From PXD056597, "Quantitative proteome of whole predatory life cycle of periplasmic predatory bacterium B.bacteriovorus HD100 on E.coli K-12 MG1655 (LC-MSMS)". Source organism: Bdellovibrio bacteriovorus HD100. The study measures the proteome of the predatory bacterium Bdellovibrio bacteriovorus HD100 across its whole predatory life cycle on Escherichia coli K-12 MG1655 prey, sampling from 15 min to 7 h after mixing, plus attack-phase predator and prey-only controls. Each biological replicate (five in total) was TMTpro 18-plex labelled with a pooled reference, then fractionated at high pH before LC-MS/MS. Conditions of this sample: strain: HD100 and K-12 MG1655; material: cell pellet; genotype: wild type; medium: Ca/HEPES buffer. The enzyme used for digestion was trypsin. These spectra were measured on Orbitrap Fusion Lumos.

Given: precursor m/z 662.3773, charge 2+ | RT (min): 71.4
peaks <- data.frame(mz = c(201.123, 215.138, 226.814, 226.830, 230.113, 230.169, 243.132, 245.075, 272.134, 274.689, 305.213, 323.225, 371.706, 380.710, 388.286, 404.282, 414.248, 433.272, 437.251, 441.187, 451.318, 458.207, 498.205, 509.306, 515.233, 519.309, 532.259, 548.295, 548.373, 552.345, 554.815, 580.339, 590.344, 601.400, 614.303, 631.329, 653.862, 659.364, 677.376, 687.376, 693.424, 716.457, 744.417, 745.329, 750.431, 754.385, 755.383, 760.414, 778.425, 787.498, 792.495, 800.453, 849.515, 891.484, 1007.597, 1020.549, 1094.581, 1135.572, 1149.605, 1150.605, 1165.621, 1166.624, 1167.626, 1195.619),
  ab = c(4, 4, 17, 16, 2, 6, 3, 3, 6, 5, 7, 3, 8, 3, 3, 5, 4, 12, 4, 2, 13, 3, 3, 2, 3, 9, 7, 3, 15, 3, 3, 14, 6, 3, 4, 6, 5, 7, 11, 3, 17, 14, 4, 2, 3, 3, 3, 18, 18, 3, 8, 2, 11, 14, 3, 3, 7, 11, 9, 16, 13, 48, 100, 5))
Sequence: (tmtpro)-QFIVGWNR (confidence 0.99)
Modifications: a TMTpro tag on the N-terminus | Elemental formula: C56[13C]7H95N15[15N]2O14 | Theoretical neutral mass: 1322.7420 Da | Precursor error: -1.5 ppm | Matched intensity: 21% | Cleavages seen: 5 of 7 | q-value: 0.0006 | From protein: Adventurous gliding motility protein U (Bd2374, Q6MKL4) | Residues the ladder does not order: W6-R8
Annotated peaks:
m/z 532.259: y4
m/z 631.329: y5
m/z 744.417: y6
m/z 891.484: y7
m/z 433.272: b1
m/z 580.339: b2
m/z 693.424: b3
m/z 792.495: b4
m/z 849.515: b5
m/z 272.134: y2-17
m/z 515.233: y4-17
m/z 614.303: y5-17
m/z 552.345: a2
m/z 653.862: p-17^2
m/z 305.213: tag ion